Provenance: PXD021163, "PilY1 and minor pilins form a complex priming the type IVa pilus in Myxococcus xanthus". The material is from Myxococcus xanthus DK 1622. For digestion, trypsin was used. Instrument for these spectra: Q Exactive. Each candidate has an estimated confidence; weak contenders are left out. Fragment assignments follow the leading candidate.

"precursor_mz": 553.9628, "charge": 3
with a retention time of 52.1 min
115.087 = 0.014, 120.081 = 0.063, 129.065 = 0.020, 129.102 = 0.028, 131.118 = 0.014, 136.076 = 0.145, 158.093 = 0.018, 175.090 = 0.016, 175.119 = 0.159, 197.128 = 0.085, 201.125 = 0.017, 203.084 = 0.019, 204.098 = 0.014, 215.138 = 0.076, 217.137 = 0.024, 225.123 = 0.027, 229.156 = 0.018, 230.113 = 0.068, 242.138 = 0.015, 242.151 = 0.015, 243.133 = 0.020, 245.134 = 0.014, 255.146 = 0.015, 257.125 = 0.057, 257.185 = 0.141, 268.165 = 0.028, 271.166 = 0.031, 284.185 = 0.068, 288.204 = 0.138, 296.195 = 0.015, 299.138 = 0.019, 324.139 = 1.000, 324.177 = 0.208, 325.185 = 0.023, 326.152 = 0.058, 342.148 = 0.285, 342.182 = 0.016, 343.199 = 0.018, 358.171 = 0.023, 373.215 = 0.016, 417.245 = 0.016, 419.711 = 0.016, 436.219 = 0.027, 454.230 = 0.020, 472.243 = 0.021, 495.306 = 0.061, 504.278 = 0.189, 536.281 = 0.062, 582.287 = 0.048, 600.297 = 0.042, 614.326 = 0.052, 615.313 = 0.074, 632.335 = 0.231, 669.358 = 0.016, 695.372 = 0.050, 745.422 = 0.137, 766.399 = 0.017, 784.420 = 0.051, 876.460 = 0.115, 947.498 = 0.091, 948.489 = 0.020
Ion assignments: 175.119 y1+ +R, 288.204 y2+ +I, 417.245 y3+ +E, 504.278 y4+ +S, 632.335 y5+ +Q, 745.422 y6+ +L, 373.215 y6++, 876.460 y7+ +M, 947.498 y8+ +A, 243.133 b2+ +EL, 472.243 b4+ +TQ, 600.297 b5+ +Q, 784.420 b7+ +IA, 158.093 y1-NH3+, 614.326 y5-H2O+, 615.313 y5-NH3+, 225.123 b2-H2O+, 454.230 b4-H2O+, 582.287 b5-H2O+, 695.372 b6-H2O+, 215.138 a2+, 325.185 LTQ-H2O internal, 343.199 LTQ internal, 358.171 TQQ internal
Matches:
  ELTQQIAMLQSEIR, probability 0.99
Mods: none
Molecular formula: C70H122N20O24S
Error: +0.2 ppm
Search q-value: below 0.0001
Species: Myxococcus xanthus
Observed mass: 1658.867 Da